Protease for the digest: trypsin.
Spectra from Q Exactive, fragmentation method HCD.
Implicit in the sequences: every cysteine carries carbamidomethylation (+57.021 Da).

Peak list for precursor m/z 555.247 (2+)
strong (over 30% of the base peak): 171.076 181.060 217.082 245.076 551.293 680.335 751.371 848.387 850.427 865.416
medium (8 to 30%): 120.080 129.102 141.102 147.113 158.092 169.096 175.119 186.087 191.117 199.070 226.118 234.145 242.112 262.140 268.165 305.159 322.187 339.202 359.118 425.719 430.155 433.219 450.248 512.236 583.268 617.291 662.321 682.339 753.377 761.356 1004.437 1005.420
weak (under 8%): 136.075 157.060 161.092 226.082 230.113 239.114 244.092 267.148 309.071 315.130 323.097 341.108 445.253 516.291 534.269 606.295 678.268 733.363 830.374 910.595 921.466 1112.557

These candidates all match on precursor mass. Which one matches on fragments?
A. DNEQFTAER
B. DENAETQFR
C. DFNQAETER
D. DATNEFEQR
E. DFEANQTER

The answer is DENAETQFR, option B.

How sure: 99%
Ions assigned: 217.082 (a2+); 680.335 (y5+); 551.293 (y4+); 865.416 (y7+); 751.371 (y6+); 245.076 (b2+); 848.387 (y7-NH3+); 322.187 (y2+); 175.119 (y1+); 359.118 (b3+); 120.080 (Imm-F); 450.248 (y3+); 158.092 (y1-NH3+); 662.321 (y5-H2O+); 430.155 (b4+); 305.159 (y2-NH3+); 186.087 (internal-NA); 244.092 (internal-EN); 230.113 (internal-TQ); 267.148 (y4-H2O++); 226.082 (internal-EN-H2O); 534.269 (y4-NH3+); 315.130 (internal-ENA); 733.363 (y6-H2O+); 341.108 (b3-H2O+)